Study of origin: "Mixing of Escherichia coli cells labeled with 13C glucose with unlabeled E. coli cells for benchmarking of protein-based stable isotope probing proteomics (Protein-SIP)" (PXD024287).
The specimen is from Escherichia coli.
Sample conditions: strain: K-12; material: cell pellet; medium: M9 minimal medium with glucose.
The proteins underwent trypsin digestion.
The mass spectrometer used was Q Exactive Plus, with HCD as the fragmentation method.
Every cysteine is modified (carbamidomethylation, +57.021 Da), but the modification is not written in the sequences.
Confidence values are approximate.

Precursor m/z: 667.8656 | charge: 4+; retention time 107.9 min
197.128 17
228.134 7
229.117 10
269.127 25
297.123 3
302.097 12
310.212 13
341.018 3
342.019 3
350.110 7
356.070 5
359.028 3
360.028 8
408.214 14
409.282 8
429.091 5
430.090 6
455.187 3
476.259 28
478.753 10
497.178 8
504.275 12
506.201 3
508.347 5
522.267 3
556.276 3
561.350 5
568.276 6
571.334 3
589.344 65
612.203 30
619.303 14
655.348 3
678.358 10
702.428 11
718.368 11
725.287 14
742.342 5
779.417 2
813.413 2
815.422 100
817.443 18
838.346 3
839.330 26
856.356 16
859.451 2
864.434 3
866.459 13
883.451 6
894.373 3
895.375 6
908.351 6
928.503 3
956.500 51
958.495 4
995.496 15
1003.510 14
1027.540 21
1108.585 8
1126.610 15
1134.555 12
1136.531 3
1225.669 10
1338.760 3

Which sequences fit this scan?
HGPLALIDADMPVIVVAPNNELLEK (99%)

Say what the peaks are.
* 859.451 = y7
* 956.500 = y8
* 478.753 = y8++
* 1027.540 = y9
* 1126.610 = y10
* 1225.669 = y11
* 1338.760 = y12
* 476.259 = b5
* 589.344 = b6
* 702.428 = b7
* 817.443 = b8
* 1003.510 = b10
* 1134.555 = b11
* 1108.585 = y10-H2O
* 571.334 = b6-H2O
* 561.350 = a6
* 302.097 = int(DAD)
* 310.212 = int(PVI)
* 409.282 = int(PVIV)
* 455.187 = int(PNNE)
* 508.347 = int(PLALI)
Likely co-fragmented peptide: RSDWDAYLQWGVEAFR (3+, m/z 666.99): y4 522.267, y6 678.358, y7 864.434, b7 894.373